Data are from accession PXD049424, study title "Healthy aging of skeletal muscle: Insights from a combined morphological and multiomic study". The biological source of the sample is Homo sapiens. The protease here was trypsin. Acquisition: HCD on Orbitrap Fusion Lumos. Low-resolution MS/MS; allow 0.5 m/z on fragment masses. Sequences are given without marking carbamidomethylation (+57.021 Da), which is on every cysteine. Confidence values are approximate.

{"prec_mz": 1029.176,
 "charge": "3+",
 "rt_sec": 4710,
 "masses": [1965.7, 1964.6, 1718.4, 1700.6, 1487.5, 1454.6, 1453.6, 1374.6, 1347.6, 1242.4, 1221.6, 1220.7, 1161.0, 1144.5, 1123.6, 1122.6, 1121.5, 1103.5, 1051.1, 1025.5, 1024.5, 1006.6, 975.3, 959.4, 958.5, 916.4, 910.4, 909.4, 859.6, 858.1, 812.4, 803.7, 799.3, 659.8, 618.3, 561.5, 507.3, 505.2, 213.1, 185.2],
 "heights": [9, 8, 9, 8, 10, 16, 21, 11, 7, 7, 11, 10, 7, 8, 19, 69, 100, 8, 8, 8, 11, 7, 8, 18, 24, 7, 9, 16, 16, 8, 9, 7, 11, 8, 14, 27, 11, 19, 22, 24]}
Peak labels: y5 (505.2) | y6 (618.3) | y9 (909.4) | y10 (1024.5) | y11 (1121.5) | y11++ (561.5) | y12 (1220.7) | b2 (213.1) | b13 (1453.6) | b15++ (859.6) | y10-H2O (1006.6) | y11-H2O (1103.5) | a2 (185.2) | y9 iso1 (910.4) | y10 iso1 (1025.5) | y11 iso1 (1122.6) | b13 iso1 (1454.6)
Top candidate: LVIDDVRPEDEGDYTFVPDGYALSLSAK with an M+1 precursor, 40%
Measured neutral mass: 3084.506 Da (M+1 peak)